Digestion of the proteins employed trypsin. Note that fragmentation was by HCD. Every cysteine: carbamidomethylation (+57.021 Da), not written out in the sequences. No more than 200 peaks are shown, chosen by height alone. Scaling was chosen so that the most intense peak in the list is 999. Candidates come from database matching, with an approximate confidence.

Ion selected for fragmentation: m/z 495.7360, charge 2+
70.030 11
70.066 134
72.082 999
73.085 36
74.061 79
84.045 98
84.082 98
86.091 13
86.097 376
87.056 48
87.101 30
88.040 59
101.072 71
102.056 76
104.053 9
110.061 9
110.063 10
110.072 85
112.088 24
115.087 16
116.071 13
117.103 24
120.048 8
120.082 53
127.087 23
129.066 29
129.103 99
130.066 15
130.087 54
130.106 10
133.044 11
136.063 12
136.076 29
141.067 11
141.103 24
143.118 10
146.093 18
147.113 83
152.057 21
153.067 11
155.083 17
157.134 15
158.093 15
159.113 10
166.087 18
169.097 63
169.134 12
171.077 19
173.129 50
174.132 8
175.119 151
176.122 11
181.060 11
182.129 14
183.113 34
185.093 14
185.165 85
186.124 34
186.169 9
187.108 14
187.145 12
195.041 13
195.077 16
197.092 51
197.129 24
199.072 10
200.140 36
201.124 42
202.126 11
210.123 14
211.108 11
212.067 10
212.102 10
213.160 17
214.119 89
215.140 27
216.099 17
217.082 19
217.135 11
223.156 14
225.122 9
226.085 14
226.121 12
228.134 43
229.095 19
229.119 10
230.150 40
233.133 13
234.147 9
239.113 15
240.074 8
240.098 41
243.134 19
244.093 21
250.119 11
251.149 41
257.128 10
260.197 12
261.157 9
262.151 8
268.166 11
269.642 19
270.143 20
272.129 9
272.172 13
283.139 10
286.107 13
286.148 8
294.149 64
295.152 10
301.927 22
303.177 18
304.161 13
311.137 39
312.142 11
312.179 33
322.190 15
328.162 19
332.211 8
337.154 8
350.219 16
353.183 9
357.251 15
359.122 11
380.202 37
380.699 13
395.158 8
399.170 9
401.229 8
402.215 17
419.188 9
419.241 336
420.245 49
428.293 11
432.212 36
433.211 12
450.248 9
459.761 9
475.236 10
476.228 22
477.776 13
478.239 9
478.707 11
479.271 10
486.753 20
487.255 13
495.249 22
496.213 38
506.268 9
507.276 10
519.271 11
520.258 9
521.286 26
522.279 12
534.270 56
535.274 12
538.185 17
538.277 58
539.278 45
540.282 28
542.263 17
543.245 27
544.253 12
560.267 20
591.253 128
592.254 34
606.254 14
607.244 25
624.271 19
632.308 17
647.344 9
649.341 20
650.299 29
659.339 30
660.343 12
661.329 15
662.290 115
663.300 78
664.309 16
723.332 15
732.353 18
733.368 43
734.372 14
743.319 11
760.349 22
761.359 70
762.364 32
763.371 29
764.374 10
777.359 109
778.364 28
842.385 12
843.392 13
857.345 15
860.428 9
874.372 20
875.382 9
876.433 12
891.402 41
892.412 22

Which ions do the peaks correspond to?
y1 175.119; y2 322.190; y3 419.241; y4 534.270; y6 777.359; y7 891.402; b2 214.119; b3 328.162; y1-NH3 158.093; y3-H2O 401.229; y3-NH3 402.215; y7-NH3 874.372; b2-NH3 197.092; b3-NH3 311.137; a2 186.124; internal NED 359.122; imm P 70.066; imm V 72.082; imm E-H2O 84.045; imm N 87.056; imm D 88.040; imm E 102.056; imm R-NH3 112.088; imm F 120.082; imm V 13C 73.085; y1 13C 176.122; b3-NH3 13C 312.142; y3 13C 420.245; y4 13C 535.274; y6 13C 778.364; y7-NH3 13C 875.382; y7 13C 892.412

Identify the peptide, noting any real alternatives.
VNNEDPFR
Assignment confidence: 99%
Close rivals: none